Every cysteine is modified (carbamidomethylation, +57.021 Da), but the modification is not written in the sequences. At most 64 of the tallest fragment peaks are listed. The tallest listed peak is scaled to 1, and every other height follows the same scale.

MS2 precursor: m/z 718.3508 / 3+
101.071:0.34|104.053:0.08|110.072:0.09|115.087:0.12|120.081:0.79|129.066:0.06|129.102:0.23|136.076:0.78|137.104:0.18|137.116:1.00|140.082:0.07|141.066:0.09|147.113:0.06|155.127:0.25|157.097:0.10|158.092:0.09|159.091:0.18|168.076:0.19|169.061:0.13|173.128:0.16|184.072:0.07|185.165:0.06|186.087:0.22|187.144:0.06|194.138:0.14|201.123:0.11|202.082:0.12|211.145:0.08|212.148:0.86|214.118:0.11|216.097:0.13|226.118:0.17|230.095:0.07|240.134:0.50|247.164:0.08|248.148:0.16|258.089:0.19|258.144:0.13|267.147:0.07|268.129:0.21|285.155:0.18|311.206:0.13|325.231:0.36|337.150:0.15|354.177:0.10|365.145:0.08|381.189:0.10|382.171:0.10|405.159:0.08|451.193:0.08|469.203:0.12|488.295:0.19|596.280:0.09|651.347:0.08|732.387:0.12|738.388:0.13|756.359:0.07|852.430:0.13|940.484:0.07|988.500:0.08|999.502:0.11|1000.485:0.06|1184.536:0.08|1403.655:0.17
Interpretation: QGVNSQK[Label:13C(6)15N(2)]PCFFNSYYIGK[Label:13C(6)15N(2)]
Assignment confidence: 99%
Mods: a heavy SILAC label on K7 and a heavy SILAC label on K18
Formula: C85[13C]12H141N21[15N]4O28S
Calculated monoisotopic mass: 2152.0383 Da
Source protein: ATPase family AAA domain-containing protein 5 (ATAD5, Q96QE3)
Protein positions: 1183-1200
Species: Homo sapiens
Neutral mass: 2152.031 Da
Fragment ions: 155.127: y1+, 212.148: y2+, 325.231: y3+, 488.295: y4+, 738.388: y6+, 852.430: y7+, 999.502: y8+, 1403.655: y11+, 186.087: b2+, 285.155: b3+, 137.116: y1-H2O+, 194.138: y2-H2O+, 168.076: b2-H2O+, 169.061: b2-NH3+, 267.147: b3-H2O+, 268.129: b3-NH3+, 381.189: b4-H2O+, 382.171: b4-NH3+, 469.203: b5-NH3+, 596.280: b6-H2O+, 732.387: b7-H2O+, 101.071: a1+, 158.092: a2+, 129.102: int(GV-CO), 157.097: int(GV), 184.072: int(NS-H2O), 202.082: int(NS), 214.118: int(VN), 216.097: int(SQ), 230.095: int(PC-CO), 258.089: int(PC), 365.145: int(NSY), 405.159: int(PCF), 120.081: immonium F, 136.076: immonium Y

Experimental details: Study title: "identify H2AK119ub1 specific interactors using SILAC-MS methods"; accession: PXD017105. Organism(s): Homo sapiens. The sample: strain: HEK293T; material: nuclear extract pull-down; extract: mononucleosome pull-down, in-gel digest; bait: H2AK119ub1 mononucleosome and unmodified H2A mononucleosome mixed. The digesting enzyme was trypsin. Which instrument and fragmentation? Q Exactive and HCD.